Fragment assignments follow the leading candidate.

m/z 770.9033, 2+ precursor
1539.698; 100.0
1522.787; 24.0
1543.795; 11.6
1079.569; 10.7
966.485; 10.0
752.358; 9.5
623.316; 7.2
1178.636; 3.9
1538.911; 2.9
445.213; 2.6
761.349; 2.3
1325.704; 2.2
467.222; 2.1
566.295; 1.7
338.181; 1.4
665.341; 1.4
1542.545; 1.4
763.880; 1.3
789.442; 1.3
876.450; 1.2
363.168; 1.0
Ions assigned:
y8 1079.57
y7 966.49
y6 752.36
y5 623.32
y9 1178.64
b4-NH3 445.21
y10 1325.70
y3 467.22
y4 566.30
y2 338.18
b6 789.44
b3 363.17
Interpretation: QSFVLK[+86.0368]EGVEYR (0.90)
PTMs: hydroxyisobutyrylation on K6; Formula: C70H109N17O22; Calculated monoisotopic mass: 1539.7933 Da; Share of listed intensity explained: 27%; Bonds covered: 9 of 11; Taxon: Mus musculus; Neutral mass: 1539.792 Da; Residues whose order the peaks leave open: Q1-S2, Y11-R12

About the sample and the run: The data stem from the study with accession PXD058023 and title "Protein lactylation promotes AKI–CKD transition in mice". Sample organism: Mus musculus. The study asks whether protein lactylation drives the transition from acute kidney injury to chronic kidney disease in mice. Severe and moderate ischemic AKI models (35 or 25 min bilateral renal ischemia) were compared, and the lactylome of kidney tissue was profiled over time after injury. Proteins were digested with trypsin. Instrument: timsTOF Pro. These are deconvoluted peaks, so an ion of higher charge, the precursor included, can appear at its 1+ m/z.